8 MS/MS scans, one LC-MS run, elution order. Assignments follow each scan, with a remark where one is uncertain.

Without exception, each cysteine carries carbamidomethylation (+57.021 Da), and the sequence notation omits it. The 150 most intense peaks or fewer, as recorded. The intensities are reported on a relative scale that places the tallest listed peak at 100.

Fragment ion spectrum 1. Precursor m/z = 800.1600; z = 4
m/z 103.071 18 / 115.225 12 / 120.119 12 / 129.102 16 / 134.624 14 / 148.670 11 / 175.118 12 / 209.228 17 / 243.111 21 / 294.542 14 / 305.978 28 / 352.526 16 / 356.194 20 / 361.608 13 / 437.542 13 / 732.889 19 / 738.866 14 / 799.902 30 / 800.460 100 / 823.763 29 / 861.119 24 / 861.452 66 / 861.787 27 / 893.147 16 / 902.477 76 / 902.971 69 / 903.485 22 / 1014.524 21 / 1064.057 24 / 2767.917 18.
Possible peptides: {"GSSGPTQINQVVSHPNQPLTITAHDDRGIR selected as M+2": "outside chance", "GSSGPTQIN(deam)QVVSHPNQPLTITAHDDRGIR selected as M+1": "outside chance", "GSSGPTQ(deam)INQVVSHPNQPLTITAHDDRGIR selected as M+1": "outside chance"}
Matched peaks under the best match: y1 175.118, internal-QIN 356.194, y13 2+ 732.889, y23 3+ 861.119, y23 3+ isotope 861.452, y23 3+ 2nd isotope 861.787, y16 2+ 902.477, y16 2+ isotope 902.971, y18 2+ 1014.524, y19 2+ 1064.057

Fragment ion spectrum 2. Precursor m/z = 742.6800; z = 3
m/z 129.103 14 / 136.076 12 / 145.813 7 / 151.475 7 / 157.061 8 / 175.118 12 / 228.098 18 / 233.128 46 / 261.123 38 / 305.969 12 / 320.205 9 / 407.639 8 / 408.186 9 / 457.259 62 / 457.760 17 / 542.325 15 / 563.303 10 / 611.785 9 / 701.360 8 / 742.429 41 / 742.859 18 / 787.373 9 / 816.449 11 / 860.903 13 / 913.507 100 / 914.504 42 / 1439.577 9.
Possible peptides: {"SSAPYFSAECPDPPKTDLSR selected as M+1": "uncertain"}
Matched peaks: imm. Y 136.076, b2-H2O 157.061, y1 175.118, b3-H2O 228.098, internal-PY-CO 233.128, internal-PY 261.123, y8 2+ 457.259, y8 2+ isotope 457.760, y10 2+ 563.303, y7 816.449, y8 913.507, y8 isotope 914.504

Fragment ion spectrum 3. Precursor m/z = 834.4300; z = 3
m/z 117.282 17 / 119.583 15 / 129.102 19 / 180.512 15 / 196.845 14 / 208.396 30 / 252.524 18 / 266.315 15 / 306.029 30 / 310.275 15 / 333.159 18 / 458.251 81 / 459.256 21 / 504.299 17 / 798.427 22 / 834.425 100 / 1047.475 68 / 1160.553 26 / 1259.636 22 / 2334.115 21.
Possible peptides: {"RVTFPSDEDIVSGAVEPKDPWR selected as M+1": "probable"}
Matched peaks: y3 458.251, y3 isotope 459.256, b4 504.299, y6 798.427, b9 1047.475, b10 1160.553, b11 1259.636

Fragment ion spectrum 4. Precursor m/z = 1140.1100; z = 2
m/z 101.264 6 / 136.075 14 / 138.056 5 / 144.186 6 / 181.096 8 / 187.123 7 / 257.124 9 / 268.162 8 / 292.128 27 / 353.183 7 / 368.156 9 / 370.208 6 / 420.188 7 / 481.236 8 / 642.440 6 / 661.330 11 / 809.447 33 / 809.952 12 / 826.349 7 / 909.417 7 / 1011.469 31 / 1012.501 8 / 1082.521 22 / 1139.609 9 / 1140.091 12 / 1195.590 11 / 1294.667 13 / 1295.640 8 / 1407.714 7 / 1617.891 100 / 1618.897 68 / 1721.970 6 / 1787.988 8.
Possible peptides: {"YQQAGLPLIVLAGKEYGAGSSR selected as M+1": "probable"}
Matched peaks: imm. Y 136.075, internal-QQ 257.124, internal-GLP 268.162, b2 292.128, internal-QAGL 370.208, b3 420.188, b6 661.330, y16 2+ 809.447, y16 2+ isotope 809.952, y8 826.349, y10 1011.469, y11 1082.521, parent 2+ 1139.609, y12 1195.590, y13 1294.667, y16 1617.891, y16 isotope 1618.897, y18 1787.988

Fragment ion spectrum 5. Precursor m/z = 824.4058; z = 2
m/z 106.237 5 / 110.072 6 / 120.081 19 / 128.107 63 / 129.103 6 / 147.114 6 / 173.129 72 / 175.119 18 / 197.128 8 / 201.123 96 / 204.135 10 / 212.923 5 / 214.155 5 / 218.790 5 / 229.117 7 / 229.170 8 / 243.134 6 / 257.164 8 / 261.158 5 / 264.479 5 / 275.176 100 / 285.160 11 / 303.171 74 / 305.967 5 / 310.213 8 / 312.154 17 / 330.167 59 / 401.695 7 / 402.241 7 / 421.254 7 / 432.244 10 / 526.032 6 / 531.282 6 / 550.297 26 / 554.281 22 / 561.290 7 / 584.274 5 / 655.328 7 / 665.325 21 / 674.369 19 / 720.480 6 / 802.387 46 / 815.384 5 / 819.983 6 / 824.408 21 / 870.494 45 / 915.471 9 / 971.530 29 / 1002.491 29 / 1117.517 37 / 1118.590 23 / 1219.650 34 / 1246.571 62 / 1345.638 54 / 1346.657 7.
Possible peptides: {"(ac)-LFVEDSIHDEFVR": "favoured"}
Matched peaks: imm. H 110.072, imm. F 120.081, a1 128.107, internal-SI-CO 173.129, y1 175.119, internal-SI 201.123, internal-VE 229.117, y2-NH3 257.164, a2 275.176, b2-H2O 285.160, b2 303.171, y6 2+ 401.695, b3 402.241, y3 421.254, b4 531.282, y4 550.297, y5 665.325, y6 802.387, parent 2+ 824.408, y7 915.471, y8 1002.491, y9 1117.517, y10 1246.571, y11 1345.638

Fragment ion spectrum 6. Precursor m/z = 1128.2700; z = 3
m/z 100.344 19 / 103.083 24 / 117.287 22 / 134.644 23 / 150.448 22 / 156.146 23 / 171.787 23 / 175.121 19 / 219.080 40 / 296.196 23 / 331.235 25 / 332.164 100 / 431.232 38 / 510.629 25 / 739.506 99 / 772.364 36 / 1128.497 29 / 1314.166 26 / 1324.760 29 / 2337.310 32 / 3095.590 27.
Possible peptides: {"M(ox)ALVPGKDCLTPVMAVNMLTQQEVPVVILAK selected as M+1": "outside chance", "M(ox)ALVPGKDCLTPVMAVN(deam)MLTQQEVPVVILAK": "outside chance"}
Matched peaks under the best match: b2 219.080, internal-VPV 296.196, y3 331.235, b3 332.164, b4 431.232, y7 739.506

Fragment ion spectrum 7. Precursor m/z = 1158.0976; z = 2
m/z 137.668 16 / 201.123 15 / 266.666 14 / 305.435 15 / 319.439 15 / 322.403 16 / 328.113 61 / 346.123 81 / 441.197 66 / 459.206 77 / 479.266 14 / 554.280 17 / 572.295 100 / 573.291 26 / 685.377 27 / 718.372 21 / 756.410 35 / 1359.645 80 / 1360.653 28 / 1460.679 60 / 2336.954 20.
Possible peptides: {"(ac)-ESSLILAVTPANMDLANSDALK": "uncertain"}
Matched peaks: internal-SL 201.123, b3-H2O 328.113, b3 346.123, b4-H2O 441.197, b4 459.206, b5-H2O 554.280, b5 572.295, b6 685.377, y7 718.372, b7 756.410, y13 1359.645, y13 isotope 1360.653, y14 1460.679

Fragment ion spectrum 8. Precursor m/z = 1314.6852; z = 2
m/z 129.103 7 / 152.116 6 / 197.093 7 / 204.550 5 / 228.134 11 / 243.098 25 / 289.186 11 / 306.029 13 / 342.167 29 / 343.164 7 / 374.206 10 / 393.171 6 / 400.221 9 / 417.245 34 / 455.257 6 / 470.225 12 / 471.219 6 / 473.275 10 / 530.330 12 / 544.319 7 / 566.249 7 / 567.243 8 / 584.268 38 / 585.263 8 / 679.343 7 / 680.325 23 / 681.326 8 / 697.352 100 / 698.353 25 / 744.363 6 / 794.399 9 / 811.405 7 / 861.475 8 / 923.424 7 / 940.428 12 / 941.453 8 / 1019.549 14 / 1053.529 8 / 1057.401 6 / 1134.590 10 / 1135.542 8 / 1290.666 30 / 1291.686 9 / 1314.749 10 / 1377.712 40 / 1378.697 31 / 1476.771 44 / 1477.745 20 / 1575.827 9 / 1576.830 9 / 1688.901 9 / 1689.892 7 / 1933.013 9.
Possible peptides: {"(ac)-AEVQNLGGELVVSGVDSAMSLIQAAK": "probable"}
Matched peaks: y1-H2O 129.103, internal-VQ 228.134, b2 243.098, y3 289.186, b3 342.167, y4-NH3 400.221, y4 417.245, b4 470.225, internal-EVQN 471.219, y5 530.330, b5-H2O 566.249, b5-NH3 567.243, b5 584.268, b6-H2O 679.343, b6-NH3 680.325, b6-NH3 isotope 681.326, b6 697.352, b6 isotope 698.353, b8 811.405, y8 861.475, b9-NH3 923.424, b9 940.428, y10 1019.549, b10 1053.529, y11 1134.590, b11-NH3 1135.542, y13 1290.666, y14 1377.712, b14-NH3 1378.697, y15 1476.771, b15-NH3 1477.745, y16 1575.827, y16 isotope 1576.830, y17 1688.901, y17 isotope 1689.892

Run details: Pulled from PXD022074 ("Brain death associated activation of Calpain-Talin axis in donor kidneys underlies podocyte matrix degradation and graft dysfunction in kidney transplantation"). The sample analysed here came from Homo sapiens. The sample: run type: fraction series; material: kidney cortex biopsy, pooled; fraction: gel slice 08. Digestion was done with trypsin. Recorded on Q Exactive HF.